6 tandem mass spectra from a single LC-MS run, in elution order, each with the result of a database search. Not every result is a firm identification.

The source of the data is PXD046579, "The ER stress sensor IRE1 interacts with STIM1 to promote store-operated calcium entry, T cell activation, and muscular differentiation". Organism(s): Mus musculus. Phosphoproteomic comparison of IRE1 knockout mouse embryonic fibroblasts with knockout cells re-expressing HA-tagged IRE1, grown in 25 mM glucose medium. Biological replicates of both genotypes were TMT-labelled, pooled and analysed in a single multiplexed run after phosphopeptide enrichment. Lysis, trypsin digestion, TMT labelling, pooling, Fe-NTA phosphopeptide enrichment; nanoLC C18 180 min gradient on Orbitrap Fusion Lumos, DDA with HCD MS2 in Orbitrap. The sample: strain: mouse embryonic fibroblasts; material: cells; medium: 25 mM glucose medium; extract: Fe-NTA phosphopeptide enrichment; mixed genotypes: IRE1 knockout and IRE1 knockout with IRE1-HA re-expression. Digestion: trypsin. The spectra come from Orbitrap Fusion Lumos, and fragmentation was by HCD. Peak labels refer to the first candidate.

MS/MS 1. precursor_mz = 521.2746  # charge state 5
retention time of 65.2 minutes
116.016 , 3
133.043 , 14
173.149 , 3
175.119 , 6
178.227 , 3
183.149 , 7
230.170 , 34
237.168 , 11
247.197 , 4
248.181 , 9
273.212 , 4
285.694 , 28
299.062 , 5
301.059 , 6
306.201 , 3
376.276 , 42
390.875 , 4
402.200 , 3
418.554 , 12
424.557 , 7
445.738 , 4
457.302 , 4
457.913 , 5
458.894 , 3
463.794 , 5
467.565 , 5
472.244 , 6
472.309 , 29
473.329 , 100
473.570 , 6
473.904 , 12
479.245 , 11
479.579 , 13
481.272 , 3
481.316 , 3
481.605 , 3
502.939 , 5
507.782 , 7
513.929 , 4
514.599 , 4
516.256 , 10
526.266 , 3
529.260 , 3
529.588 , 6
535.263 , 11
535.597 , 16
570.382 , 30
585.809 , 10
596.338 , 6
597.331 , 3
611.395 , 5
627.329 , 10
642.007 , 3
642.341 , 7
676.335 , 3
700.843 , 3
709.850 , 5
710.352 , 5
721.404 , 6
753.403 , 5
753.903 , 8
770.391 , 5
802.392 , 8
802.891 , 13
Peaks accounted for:
133.043,imm. C(cam)
230.170,cleaved tag
237.168,y2++
285.694,y3++
306.201,b3-H3PO4++
376.276,y1+
390.875,b7+++
424.557,b8+++
472.244,b5++
473.329,y2+
473.570,b9+++
473.904,b9+++ isotope
516.256,b10+++
535.263,b11+++
535.597,b11+++ isotope
570.382,y3+
585.809,b7++
611.395,b3-H3PO4+
627.329,b8-H2O++
700.843,b9-H2O++
709.850,b9++
710.352,b9++ isotope
753.403,b11-H3PO4++
753.903,b11-H3PO4++ isotope
802.392,b11++
802.891,b11++ isotope
Peptide candidates: {"(tmt)-RRS(ph)PHVQTM(ox)QGPLGC(cam)PPK(tmt) picked at isotope +2": "very strong"}
Molecular formula: C102[13C]8H185N32[15N]2O32PS2 | Cleavages seen: 9 of 17

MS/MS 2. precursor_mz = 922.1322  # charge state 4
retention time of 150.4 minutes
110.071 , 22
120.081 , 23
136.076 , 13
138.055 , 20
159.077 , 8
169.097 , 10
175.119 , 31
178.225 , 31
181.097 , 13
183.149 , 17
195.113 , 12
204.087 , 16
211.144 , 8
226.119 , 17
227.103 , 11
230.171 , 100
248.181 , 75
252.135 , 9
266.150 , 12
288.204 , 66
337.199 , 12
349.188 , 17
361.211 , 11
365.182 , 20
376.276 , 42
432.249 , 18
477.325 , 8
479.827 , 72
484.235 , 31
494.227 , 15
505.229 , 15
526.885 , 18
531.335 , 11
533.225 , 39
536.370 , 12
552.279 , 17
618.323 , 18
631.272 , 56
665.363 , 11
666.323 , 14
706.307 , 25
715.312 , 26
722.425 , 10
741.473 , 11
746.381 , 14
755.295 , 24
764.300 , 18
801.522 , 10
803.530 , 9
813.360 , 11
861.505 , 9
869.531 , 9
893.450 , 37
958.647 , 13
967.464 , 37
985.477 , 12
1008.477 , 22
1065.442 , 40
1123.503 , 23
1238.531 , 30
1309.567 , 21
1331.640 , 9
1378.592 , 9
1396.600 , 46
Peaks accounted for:
120.081,imm. F
175.119,y1+
230.171,cleaved tag
266.150,int(PPA)
288.204,y2+
365.182,y6-NH3++
505.229,b2+
533.225,b7-H3PO4++
552.279,int(PPATAN)
618.323,y5+
631.272,b4-H3PO4+
746.381,y6+
764.300,b11-H3PO4++
893.450,y7+
1008.477,y8+
1065.442,b7-H3PO4+
1123.503,y9+
1238.531,y10+
1309.567,y11+
1378.592,y12-H2O+
1396.600,y12+
Peptide candidates: {"(tmt)-C(cam)DGS(ph)PRT(ph)PPST(ph)PPATANLSADDDFQNTDLR": "moderate", "(tmt)-C(cam)DGS(ph)PRT(ph)PPS(ph)TPPATANLSADDDFQNTDLR": "very weak"}
Positional isomers that this scan does not fully resolve.

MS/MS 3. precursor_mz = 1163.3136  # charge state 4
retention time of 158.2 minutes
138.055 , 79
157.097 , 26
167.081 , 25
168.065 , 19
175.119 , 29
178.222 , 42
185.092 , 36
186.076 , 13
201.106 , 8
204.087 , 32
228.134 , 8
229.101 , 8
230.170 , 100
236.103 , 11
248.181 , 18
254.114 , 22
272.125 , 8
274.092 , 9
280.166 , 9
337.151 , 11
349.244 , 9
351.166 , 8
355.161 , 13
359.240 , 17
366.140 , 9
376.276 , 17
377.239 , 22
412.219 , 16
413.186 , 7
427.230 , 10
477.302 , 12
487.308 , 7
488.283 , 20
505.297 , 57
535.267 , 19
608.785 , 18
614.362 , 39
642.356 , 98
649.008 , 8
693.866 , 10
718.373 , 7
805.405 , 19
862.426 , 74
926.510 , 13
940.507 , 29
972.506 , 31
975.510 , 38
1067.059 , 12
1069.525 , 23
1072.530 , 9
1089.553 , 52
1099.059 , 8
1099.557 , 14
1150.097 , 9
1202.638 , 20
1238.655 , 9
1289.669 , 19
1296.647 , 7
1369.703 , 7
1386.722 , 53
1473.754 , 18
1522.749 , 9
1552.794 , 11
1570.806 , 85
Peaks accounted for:
157.097,int(PS-CO)
167.081,int(PS-H2O)
175.119,y1+
185.092,int(PS)
201.106,int(PM-CO)
228.134,int(LN)
229.101,int(PM)
230.170,cleaved tag
254.114,int(PSS-H2O)
272.125,int(PSS)
349.244,a1+
359.240,y3+
377.239,b1+
412.219,int(PSLN)
413.186,int(PSPM)
427.230,b5++
477.302,a2+
487.308,int(EK(tmt))
488.283,y4+
505.297,b2+
535.267,b7++
608.785,b8++
614.362,a3+
642.356,b3+
693.866,y13++
718.373,y6+
805.405,y7+
862.426,y8+
972.506,b12++
975.510,y9+
1069.525,b7+
1072.530,y10-NH3+
1089.553,y10+
1099.059,b15-H3PO4++
1099.557,b15-H3PO4++ isotope
1202.638,y11+
1289.669,y12+
1369.703,y13-NH3+
1386.722,y13+
1473.754,y14+
1522.749,b11-CH4SO+
1552.794,y15-H2O+
1570.806,y15+
Peptide candidates: {"(tmt)-FQHPNTDM(ox)LQEK(tmt)PSS(ph)PSPMPSSTPSPSLNLGSTEEAIR picked at isotope +1": "weak", "(tmt)-FQHPNTDM(ox)LQEK(tmt)PSSPS(ph)PMPSSTPSPSLNLGSTEEAIR picked at isotope +1": "very weak", "(tmt)-FQHPNTDM(ox)LQEK(tmt)PSSPSPMPSST(ph)PSPSLNLGSTEEAIR picked at isotope +1": "very weak", "(tmt)-FQHPNTDM(ox)LQEK(tmt)PS(ph)SPSPMPSSTPSPSLNLGSTEEAIR picked at isotope +1": "very weak"}
Positional isomers that this scan does not fully resolve.

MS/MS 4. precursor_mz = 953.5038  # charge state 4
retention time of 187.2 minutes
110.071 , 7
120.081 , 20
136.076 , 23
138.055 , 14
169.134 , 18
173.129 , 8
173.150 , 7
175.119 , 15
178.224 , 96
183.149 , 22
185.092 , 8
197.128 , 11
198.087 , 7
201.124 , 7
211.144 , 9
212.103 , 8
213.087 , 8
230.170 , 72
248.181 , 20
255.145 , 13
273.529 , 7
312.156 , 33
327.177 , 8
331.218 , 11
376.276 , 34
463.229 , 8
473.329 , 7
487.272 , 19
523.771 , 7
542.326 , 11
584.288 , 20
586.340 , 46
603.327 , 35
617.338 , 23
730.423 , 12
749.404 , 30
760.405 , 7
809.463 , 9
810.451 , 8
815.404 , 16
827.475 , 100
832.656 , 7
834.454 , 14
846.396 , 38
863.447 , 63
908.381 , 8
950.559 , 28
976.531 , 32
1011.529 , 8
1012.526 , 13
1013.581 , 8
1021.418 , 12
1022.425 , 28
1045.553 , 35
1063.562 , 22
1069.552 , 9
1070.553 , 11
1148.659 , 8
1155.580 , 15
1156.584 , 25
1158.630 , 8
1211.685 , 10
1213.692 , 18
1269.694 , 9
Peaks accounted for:
136.076,imm. Y
169.134,int(VP-CO)
173.129,int(IS-CO)
175.119,y1+
183.149,int(PL-CO)
197.128,int(VP)
201.124,int(IS)
211.144,int(PL)
230.170,cleaved tag
331.218,a1+
487.272,b2+
586.340,b3+
617.338,y7+
730.423,y8+
749.404,b4+
809.463,y9-H2O+
810.451,y9-NH3+
827.475,y9+
863.447,b5+
950.559,y17++
976.531,b6+
1013.581,y11+
1045.553,b7-H2O+
1063.562,b7+
1148.659,y21++
1158.630,b8-H2O+
1211.685,y23-H3PO4++
1213.692,y13+
Peptide candidates: {"(tmt)-EQVYNISIN(deam)GS(ph)PLADSK(tmt)EISLSVPIGGGASLR": "strong"}
Molecular formula: C158[13C]8H275N40[15N]2O57P | Error: +0.1 ppm | Cleavages seen: 14 of 31

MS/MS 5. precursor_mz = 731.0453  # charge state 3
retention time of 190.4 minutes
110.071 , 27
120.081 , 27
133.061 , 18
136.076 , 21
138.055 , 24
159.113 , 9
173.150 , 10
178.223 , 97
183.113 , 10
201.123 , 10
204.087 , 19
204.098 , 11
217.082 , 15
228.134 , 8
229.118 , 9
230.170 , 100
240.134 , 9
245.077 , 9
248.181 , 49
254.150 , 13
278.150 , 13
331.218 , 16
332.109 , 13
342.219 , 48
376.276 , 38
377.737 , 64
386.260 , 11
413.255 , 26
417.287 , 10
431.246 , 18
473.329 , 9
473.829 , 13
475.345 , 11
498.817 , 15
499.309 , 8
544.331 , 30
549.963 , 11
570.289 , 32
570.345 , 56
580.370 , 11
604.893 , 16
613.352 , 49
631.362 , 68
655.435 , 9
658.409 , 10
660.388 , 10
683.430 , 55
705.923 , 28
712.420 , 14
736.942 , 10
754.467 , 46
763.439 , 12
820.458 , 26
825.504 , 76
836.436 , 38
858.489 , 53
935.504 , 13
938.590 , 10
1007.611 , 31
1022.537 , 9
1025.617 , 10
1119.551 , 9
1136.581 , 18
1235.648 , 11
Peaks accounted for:
133.061,y1+
204.098,y2+
230.170,cleaved tag
240.134,int(PAA)
331.218,b1+
499.309,b3+
570.289,y6+
570.345,b4+
655.435,a5+
683.430,b5+
754.467,b6+
825.504,b7+
938.590,b8+
1007.611,b9-H2O+
1025.617,b9+
Peptide candidates: {"(tmt)-TPAALAALSLTGSGT(ph)PPTAAN": "moderate", "(tmt)-TPAALAALSLT(ph)GSGTPPTAAN": "very weak", "(tmt)-TPAALAALSLTGS(ph)GTPPTAAN": "very weak"}
Positional isomers that this scan does not fully resolve.

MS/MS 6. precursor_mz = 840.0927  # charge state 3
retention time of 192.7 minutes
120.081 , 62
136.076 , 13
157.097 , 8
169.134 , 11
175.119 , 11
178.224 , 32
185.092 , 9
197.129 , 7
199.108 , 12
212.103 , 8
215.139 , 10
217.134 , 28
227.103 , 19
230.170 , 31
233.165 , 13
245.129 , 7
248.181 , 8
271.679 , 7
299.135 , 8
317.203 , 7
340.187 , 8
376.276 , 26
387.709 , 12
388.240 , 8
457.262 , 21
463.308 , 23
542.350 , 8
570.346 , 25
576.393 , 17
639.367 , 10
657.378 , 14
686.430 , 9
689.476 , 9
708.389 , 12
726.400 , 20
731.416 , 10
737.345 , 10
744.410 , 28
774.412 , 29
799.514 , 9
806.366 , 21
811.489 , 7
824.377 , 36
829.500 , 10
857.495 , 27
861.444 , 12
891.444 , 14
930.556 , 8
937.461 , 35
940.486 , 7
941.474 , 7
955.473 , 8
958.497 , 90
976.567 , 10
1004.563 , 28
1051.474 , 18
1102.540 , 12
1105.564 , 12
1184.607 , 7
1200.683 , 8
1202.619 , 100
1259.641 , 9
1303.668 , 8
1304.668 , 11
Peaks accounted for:
120.081,imm. F
157.097,int(PS-CO)
175.119,y1+
185.092,int(PS)
197.129,int(IT-H2O)
199.108,int(TP)
212.103,int(PN)
215.139,int(IT)
217.134,int(PF-CO)
230.170,cleaved tag
245.129,int(PF)
299.135,int(SPN)
317.203,b1+
387.709,y7++
388.240,b2+
457.262,b3-H3PO4+
570.346,b4-H3PO4+
657.378,b5-H3PO4+
737.345,b5-H2O+
744.410,b6-H3PO4+
774.412,y7+
824.377,b6-H2O+
857.495,b7-H3PO4+
861.444,y8+
937.461,b7-H2O+
940.486,y9-H2O+
941.474,y9-NH3+
955.473,b7+
958.497,y9+
1004.563,b8-H3PO4+
1102.540,b8+
1105.564,y10+
1184.607,y11-H2O+
1202.619,y11+
1259.641,parent++
1303.668,y12+
1304.668,y12+ isotope
Peptide candidates: {"(tmt)-SAS(ph)LSSLFITPFPSPNSSLTR": "strong"}
Molecular formula: C107[13C]4H178N26[15N]O37P | Error: -6.2 ppm | Cleavages seen: 11 of 20